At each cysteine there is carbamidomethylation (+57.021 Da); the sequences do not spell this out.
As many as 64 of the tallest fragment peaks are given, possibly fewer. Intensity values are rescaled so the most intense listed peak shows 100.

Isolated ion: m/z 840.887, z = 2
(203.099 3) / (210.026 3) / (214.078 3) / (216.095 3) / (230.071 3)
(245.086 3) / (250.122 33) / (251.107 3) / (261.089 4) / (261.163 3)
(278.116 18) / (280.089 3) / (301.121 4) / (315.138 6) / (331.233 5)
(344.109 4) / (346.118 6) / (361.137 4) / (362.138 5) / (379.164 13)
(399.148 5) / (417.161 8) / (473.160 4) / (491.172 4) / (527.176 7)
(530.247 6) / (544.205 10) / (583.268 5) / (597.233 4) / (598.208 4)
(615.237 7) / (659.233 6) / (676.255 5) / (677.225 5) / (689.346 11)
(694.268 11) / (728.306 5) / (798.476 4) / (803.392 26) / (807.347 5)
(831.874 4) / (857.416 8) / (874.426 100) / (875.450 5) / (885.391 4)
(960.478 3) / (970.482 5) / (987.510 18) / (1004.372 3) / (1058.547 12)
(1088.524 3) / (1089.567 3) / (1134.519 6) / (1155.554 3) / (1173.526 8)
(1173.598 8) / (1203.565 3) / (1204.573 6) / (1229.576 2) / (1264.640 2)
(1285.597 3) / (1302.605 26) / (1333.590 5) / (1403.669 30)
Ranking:
1. NYTEDAIANDNEAIK	99%
Modified residues: none | Molecular formula: C70H109N19O29 | Monoisotopic mass: 1679.7639 Da | Matched intensity: 68% | Backbone bonds with an ion: 9 of 14 | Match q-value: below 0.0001
Ion assignments: y3 = 331.233, y6 = 689.346, y7 = 803.392, y8 = 874.426, y9 = 987.510, y10 = 1058.547, y11 = 1173.598, y12 = 1302.605, y13 = 1403.669, b2 = 278.116, b3 = 379.164, b6 = 694.268, b7 = 807.347, y8-NH3 = 857.416, y9-NH3 = 970.482, y11-H2O = 1155.554, y12-NH3 = 1285.597, b2-NH3 = 261.089, b3-NH3 = 362.138, b4-NH3 = 491.172, b6-H2O = 676.255, a2 = 250.122, prec-H2O²⁺ = 831.874, internal-TEDA = 417.161, internal-NDNE = 473.160

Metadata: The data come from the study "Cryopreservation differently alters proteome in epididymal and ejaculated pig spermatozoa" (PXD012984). organism=Sus scrofa domesticus. The study compares the proteome of fresh and frozen-thawed boar spermatozoa taken from the cauda epididymis and from the ejaculate of the same boars, which differ in how well they survive freezing. Four sperm sources (fresh and frozen-thawed, epididymal and ejaculated) were quantified by SWATH with three technical replicates each. The protease here was trypsin. Source instrument: TripleTOF 5600.